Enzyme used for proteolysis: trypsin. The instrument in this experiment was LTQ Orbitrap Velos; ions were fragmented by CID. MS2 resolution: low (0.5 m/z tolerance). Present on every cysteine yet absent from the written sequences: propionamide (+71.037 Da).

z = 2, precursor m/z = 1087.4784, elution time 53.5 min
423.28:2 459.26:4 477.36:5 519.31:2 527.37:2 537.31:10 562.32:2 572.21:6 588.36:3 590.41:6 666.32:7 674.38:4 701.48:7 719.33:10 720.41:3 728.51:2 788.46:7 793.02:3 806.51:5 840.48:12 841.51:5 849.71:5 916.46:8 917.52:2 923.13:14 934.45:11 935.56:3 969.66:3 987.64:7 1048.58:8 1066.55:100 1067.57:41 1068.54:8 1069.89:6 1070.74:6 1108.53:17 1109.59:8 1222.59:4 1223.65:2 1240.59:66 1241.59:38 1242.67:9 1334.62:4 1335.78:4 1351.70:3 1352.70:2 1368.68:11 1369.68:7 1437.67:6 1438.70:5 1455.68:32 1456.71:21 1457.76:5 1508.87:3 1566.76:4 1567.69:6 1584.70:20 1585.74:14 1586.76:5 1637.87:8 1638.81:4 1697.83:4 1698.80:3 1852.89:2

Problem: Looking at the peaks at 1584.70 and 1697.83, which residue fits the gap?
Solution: A gap of 113.13 fits leucine or isoleucine (L/I), residue mass 113.08.

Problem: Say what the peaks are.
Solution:
  423.28 y3
  537.31 y5
  666.32 y6
  840.48 y7
  1066.55 y9
  1240.59 y10
  1368.68 y11
  1455.68 y12
  728.51 y12++
  1584.70 y13
  793.02 y13++
  1697.83 y14
  923.13 y15++
  987.64 y16++
  477.36 b4
  590.41 b5
  719.33 b6
  806.51 b7
  934.45 b8
  1108.53 b9
  1334.62 b11
  1637.87 b13
  1852.89 b16
  519.31 y5-H2O
  1048.58 y9-H2O
  1222.59 y10-H2O
  1351.70 y11-NH3
  1437.67 y12-H2O
  1566.76 y13-H2O
  1567.69 y13-NH3
  459.26 b4-H2O
  701.48 b6-H2O
  788.46 b7-H2O
  916.46 b8-H2O
  562.32 a5
  720.41 b6 M+1
  841.51 y7 M+1
  935.56 b8 M+1
  1067.57 y9 M+1
  1109.59 b9 M+1
  1223.65 y10-H2O M+1
  1241.59 y10 M+1
  1335.78 b11 M+1
  1352.70 y11-NH3 M+1
  1369.68 y11 M+1
  1456.71 y12 M+1
  1585.74 y13 M+1
  1638.81 b13 M+1
  1698.80 y14 M+1

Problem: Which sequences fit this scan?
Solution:
1. SLEFIESQCPECEGGTFR (high, 99%)